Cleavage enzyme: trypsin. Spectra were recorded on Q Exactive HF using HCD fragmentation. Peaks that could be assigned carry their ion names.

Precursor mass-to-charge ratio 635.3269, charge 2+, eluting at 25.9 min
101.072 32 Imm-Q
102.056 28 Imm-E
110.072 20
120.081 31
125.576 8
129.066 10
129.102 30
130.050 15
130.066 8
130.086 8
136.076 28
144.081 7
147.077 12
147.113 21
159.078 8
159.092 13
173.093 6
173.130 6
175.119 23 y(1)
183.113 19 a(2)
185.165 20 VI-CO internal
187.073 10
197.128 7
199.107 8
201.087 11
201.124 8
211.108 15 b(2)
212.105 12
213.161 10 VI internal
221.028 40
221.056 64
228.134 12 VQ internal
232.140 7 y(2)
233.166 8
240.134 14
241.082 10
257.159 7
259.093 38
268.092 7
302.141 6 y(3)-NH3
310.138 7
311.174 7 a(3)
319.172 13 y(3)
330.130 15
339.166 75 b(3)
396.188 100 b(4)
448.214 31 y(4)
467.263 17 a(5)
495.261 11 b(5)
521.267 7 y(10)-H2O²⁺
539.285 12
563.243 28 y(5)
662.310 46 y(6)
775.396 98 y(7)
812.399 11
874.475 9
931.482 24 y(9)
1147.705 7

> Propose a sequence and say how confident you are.
[-17.0265]-QVQGVIVDESGR
P(correct): 0.99
Other contenders: none

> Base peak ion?
m/z: 396.188 | Ion: b(4) | Description: the first 4 residues (QVQG), charge 1+